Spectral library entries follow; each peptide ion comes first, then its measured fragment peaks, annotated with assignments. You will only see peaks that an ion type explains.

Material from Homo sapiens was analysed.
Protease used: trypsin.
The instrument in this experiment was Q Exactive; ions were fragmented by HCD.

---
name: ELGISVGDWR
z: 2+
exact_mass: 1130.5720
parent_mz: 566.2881
Mz: [215.137,225.121,243.133,300.154,361.194,533.241,632.306,719.340,889.445]
rel_int: [161,67,54,58,220,229,212,999,440]
assignment: ["a2","b2-H2O","b2","b3","y2","y4","y5","y6","y8"]
Assignment confidence: near certain

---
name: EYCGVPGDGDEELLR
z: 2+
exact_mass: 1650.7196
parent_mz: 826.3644
Mz: [102.054,129.101,136.074,157.096,175.117,260.104,265.115,275.100,293.110,378.104,396.117,423.165,435.129,453.140,524.212,534.195,550.758,552.203,659.371,831.410,946.433,1003.447,1082.490,1100.511,1239.573,1256.588,1341.576,1359.587]
rel_int: [13,77,100,11,46,41,52,21,36,75,12,26,138,85,166,28,193,93,44,43,14,40,13,999,10,33,37,34]
assignment: ["a1","internal GV-CO","imm Y","internal GV","y1","internal CGV","a2","b2-H2O","b2","b3-H2O","b3","internal YCGV","b4-H2O","b4","a5","b5-H2O","y10²⁺","b5","y5","y7","y8","y9","y10-H2O","y10","y12-NH3","y12","y13-H2O","y13"]
Assignment confidence: near certain